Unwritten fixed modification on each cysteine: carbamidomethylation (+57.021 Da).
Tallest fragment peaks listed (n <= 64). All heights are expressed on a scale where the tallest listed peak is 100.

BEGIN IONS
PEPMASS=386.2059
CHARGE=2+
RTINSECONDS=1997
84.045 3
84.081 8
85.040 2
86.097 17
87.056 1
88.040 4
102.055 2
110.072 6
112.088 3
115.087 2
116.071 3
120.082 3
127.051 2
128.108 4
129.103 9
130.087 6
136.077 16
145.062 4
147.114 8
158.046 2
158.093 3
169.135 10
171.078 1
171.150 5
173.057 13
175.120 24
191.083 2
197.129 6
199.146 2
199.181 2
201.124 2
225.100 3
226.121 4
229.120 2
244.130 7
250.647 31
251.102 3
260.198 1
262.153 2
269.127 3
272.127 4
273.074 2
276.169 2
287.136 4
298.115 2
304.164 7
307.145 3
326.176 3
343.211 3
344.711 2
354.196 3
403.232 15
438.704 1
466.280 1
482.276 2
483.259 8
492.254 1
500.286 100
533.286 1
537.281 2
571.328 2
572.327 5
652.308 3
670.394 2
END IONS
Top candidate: DGVPVER
Conf.: almost certain
Chemical formula: C32H54N10O12
Theoretical neutral mass: 770.3923 Da
Intensity explained: 62%
Bond coverage: 5 of 6
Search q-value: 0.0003
Protein: Glutathione peroxidase (gpx, Q4H1F9)
Residues: 175-181
Organism: Bombyx mori
Order not fixed by the main ion series: D1-G2
Ions assigned:
m/z 175.120: y1
m/z 304.164: y2
m/z 403.232: y3
m/z 500.286: y4
m/z 250.647: y4²⁺
m/z 173.057: b2
m/z 272.127: b3
m/z 158.093: y1-NH3
m/z 287.136: y2-NH3
m/z 482.276: y4-H2O
m/z 483.259: y4-NH3
m/z 88.040: a1
m/z 145.062: a2
m/z 244.130: a3
m/z 169.135: internal-VP-CO
m/z 197.129: internal-VP
m/z 201.124: internal-VE-CO
m/z 229.120: internal-VE
m/z 84.045: imm(E-H2O)
m/z 102.055: imm(E)
m/z 112.088: imm(R-NH3)

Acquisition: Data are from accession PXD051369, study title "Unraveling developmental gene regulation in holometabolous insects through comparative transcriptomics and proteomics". Material from Bombyx mori was analysed. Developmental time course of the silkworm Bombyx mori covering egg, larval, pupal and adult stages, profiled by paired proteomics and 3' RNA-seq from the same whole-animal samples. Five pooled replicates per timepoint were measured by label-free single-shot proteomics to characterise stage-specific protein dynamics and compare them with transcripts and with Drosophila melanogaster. Recorded for this sample: material: whole animal; time: egg, freshly laid (white); stage: egg. Protein digestion was performed with trypsin. Spectra were recorded on Orbitrap Exploris 480 using HCD fragmentation.